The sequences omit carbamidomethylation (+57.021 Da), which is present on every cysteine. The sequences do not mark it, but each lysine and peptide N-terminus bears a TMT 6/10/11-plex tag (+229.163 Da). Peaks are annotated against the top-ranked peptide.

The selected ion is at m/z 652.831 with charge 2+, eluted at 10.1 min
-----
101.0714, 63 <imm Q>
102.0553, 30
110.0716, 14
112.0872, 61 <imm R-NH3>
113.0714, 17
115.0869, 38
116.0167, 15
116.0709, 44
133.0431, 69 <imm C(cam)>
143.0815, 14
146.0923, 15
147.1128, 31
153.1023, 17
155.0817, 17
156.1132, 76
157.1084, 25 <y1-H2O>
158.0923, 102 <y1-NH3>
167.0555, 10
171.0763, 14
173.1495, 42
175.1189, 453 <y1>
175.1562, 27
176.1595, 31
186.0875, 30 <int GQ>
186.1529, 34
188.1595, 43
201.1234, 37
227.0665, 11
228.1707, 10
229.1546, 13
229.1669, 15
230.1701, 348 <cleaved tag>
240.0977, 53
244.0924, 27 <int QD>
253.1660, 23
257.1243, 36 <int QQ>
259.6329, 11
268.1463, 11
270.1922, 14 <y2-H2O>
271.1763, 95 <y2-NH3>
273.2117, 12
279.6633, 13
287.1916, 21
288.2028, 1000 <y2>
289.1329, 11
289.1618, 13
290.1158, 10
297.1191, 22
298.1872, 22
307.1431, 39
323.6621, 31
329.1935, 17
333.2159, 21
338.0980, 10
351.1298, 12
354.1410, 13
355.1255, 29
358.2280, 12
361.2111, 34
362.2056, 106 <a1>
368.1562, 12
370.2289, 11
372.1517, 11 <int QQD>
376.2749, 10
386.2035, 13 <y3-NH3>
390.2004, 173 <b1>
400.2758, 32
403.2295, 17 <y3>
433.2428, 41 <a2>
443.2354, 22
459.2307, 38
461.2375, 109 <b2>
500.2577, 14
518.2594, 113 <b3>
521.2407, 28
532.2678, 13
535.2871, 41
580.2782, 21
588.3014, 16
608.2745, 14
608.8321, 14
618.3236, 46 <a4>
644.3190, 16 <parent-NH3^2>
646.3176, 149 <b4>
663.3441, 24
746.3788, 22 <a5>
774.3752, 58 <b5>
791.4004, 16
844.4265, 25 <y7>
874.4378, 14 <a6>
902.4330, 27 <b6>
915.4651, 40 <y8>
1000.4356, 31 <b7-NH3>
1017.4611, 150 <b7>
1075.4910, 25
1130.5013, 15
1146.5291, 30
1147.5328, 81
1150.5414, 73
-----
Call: CAGQQQDIR (99%)
Elemental formula: C49[13C]4H90N17[15N]O18S; Source protein: Properdin (CFP, P27918); Location: 360-368

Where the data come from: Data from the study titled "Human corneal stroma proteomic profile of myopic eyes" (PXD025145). Sample origin: Homo sapiens. Experimental condition: run type: fraction series; material: corneal stroma tissue (surgical lenticule); clinical group: myopia; tmt channels: low myopia (3 pools) and high myopia (3 pools); fraction: fraction 2. Protease: trypsin. Run on Q Exactive, fragmented with HCD.